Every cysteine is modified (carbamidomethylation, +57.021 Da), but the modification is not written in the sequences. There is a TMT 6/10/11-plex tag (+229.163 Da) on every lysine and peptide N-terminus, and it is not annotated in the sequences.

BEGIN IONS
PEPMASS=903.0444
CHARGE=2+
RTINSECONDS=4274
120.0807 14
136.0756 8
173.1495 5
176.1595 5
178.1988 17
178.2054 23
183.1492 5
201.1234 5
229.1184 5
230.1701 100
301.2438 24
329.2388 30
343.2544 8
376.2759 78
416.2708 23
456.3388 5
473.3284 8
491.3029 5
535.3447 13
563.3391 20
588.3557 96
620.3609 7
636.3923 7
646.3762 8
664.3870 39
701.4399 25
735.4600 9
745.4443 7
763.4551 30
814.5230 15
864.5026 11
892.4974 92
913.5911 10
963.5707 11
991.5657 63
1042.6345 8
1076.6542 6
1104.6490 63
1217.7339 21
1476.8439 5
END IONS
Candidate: VSFTVEVLLPDK (prob. 99%)
Modified residues: only the fixed ones; Elemental formula: C79[13C]8H143N15[15N]2O23; Calculated monoisotopic mass: 1804.0752 Da; Explained intensity: 90%; Backbone bonds with an ion: 11 of 11; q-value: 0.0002; Source protein: SEC14-like protein 2 (Sec14l2, Q99J08); Residues: 377-388; Stretches of unproven order: none
Peaks accounted for:
m/z 120.08: Imm-F
m/z 201.12: TV internal
m/z 229.12: VE internal
m/z 230.17: cleaved tag
m/z 301.24: a1
m/z 329.24: b1
m/z 376.28: y1
m/z 416.27: b2
m/z 491.30: y2
m/z 535.34: a3
m/z 563.34: b3
m/z 588.36: y3
m/z 636.39: a4
m/z 646.38: b4-H2O
m/z 664.39: b4
m/z 701.44: y4
m/z 735.46: a5
m/z 745.44: b5-H2O
m/z 763.46: b5
m/z 814.52: y5
m/z 864.50: a6
m/z 892.50: b6
m/z 913.59: y6
m/z 963.57: a7
m/z 991.57: b7
m/z 1042.63: y7
m/z 1076.65: a8
m/z 1104.65: b8
m/z 1217.73: b9
m/z 1476.84: y11

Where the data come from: Source species: Mus musculus. The enzyme used for digestion was trypsin. The spectra come from Orbitrap Fusion Lumos, and fragmentation was by HCD.